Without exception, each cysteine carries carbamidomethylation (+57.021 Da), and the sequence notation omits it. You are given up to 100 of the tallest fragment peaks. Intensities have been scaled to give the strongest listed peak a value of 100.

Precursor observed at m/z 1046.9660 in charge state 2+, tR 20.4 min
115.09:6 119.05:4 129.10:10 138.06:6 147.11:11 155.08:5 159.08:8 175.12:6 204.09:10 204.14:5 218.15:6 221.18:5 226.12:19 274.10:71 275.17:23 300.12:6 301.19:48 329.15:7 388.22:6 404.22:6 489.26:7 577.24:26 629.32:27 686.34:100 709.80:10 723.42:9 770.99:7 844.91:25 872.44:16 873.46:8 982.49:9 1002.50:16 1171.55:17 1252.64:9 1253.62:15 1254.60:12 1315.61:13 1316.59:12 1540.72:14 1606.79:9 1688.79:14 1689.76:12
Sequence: SADMPDSSEDVNKEVTSPGK (90%)
PTMs: none; Calculated monoisotopic mass: 2091.9266 Da; Matched intensity: 49%; Bond coverage: 8 of 19; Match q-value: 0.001; Taxon: Apis mellifera; Observed mass: 2091.917 Da; Order not fixed by the main ion series: S1-A2, P5-V15
Peak annotations: y1-H2O 129.10, y1 147.11, internal PG 155.08, b2 159.08, y2 204.14, b3 274.10, internal PDS 300.12, y3 301.19, internal DVN 329.15, y4 388.22, y5 489.26, y13-H2O++ 686.34, y16++ 844.91, y16 1688.79

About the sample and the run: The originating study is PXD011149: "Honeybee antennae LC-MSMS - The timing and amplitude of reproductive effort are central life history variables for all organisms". The sample originates from Apis mellifera. Peptides were produced with trypsin as the protease. Which instrument? Q Exactive.